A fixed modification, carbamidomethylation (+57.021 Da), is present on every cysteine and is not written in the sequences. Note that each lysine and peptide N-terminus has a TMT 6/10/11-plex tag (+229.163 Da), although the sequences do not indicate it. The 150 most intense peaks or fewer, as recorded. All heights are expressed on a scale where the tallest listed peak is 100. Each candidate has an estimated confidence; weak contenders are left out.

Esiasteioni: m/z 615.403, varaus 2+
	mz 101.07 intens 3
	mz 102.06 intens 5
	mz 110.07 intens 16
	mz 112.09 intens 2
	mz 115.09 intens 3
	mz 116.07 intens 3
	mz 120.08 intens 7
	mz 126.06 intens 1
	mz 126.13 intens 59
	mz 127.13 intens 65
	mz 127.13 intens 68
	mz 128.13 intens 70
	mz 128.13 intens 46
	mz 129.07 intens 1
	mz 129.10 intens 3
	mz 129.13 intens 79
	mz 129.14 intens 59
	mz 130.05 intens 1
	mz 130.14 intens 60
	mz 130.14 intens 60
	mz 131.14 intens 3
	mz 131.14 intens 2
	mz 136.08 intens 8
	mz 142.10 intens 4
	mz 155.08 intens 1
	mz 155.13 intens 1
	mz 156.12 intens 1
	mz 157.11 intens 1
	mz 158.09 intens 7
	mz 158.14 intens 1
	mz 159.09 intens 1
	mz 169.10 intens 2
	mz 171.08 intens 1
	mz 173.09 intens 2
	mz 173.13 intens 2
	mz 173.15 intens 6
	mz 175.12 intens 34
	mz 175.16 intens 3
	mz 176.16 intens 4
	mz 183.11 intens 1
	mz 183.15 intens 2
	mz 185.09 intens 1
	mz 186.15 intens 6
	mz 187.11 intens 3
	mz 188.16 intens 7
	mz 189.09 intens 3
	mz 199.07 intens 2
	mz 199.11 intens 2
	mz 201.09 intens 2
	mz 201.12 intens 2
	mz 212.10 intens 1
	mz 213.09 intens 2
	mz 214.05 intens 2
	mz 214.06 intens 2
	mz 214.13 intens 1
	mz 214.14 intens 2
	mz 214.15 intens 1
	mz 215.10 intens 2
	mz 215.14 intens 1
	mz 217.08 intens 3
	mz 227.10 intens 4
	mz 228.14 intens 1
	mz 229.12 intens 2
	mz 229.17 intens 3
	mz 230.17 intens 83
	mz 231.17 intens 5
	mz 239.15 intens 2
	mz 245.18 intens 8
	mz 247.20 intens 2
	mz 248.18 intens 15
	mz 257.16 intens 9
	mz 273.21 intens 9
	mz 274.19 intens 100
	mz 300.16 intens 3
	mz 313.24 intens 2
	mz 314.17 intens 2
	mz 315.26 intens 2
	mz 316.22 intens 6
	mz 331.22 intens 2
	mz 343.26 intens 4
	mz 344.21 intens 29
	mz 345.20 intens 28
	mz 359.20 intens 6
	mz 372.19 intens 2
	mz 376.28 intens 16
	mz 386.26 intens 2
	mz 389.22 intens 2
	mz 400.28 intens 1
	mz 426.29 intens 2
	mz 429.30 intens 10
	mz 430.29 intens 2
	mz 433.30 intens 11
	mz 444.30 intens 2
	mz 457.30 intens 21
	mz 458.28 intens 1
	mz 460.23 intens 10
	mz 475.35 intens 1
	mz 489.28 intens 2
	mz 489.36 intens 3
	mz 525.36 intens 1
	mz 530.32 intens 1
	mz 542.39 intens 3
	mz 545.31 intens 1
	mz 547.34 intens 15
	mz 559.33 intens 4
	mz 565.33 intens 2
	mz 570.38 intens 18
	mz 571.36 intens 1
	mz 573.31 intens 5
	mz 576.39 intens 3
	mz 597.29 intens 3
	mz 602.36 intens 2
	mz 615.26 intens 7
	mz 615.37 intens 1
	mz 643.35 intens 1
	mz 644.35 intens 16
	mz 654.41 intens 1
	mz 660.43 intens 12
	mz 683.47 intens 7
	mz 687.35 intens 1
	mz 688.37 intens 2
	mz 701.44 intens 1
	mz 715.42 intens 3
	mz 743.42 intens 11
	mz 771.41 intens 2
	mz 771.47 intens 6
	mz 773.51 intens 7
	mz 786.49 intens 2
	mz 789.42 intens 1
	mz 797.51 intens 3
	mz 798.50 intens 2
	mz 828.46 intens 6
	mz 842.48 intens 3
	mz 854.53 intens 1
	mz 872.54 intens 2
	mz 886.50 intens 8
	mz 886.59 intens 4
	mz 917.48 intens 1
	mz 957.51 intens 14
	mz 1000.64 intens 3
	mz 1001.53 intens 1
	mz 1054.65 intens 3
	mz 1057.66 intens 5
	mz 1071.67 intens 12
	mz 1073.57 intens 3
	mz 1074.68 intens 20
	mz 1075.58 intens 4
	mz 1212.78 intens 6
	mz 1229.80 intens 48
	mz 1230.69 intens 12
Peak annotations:
126.13	reporter
127.13	reporter
127.13	reporter
128.13	reporter
128.13	reporter
129.13	reporter
129.14	reporter
130.14	reporter
130.14	reporter
131.14	reporter
131.14	reporter
230.17	cleaved tag
231.17	cleaved tag iso1
316.22	a1
344.21	b1
376.28	y1
429.30	a2
433.30	y2
457.30	b2
530.32	y3-NH3
542.39	a3
547.34	y3
570.38	b3
660.43	y4
683.47	b4
773.51	y5
797.51	b5
854.53	b6
886.59	y6
1229.80	prec
Interpretation: NLLLNGK (confidence 50%); NIIINGK (confidence 50%)
The sequence fits with Ile and with Leu.

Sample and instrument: Sample: Homo sapiens. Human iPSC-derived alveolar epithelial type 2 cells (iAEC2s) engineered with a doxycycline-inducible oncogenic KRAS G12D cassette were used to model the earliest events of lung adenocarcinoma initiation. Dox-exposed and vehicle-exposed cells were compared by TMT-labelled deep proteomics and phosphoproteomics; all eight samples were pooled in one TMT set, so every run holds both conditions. Recorded for this sample: strain: iPSC line with NKX2-1 GFP and SFTPC tdTomato reporters; material: iPSC-derived alveolar epithelial type 2 cells; genotype: doxycycline-inducible KRAS G12D in AAVS1; extract: whole proteome; tmt mix: doxycycline vs vehicle. Enzyme used for proteolysis: trypsin. Source instrument: Q Exactive HF-X. Fragment peaks have been charge-reduced to 1+ wherever their charge could be determined.